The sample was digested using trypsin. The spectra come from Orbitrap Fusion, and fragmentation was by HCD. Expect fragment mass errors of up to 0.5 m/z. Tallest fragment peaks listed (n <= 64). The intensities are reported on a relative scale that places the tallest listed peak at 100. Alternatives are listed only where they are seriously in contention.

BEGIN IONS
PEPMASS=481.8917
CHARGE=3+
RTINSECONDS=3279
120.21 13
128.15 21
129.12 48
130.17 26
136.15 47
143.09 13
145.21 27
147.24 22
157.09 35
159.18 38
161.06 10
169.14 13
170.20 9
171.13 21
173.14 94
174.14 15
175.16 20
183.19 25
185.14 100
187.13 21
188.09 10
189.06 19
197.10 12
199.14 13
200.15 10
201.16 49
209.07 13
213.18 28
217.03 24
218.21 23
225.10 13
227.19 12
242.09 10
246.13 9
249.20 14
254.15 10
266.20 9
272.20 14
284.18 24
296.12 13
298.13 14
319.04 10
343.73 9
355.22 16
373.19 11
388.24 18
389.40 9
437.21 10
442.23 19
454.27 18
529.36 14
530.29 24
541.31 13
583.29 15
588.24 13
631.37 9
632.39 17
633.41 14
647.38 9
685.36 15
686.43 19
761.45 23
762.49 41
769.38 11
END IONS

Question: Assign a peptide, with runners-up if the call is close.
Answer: SPMGAGSSWEGLHK
Probability: 0.99
Alternatives: none

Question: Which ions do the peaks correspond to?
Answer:
m/z 129.12: y1-H2O
m/z 147.24: y1
m/z 157.09: a2
m/z 159.18: imm(W)
m/z 185.14: b2
m/z 266.20: y2-H2O
m/z 284.18: y2
m/z 298.13: b3-H2O
m/z 355.22: b4-H2O
m/z 373.19: b4
m/z 454.27: y4
m/z 583.29: y5
m/z 588.24: b7
m/z 769.38: y6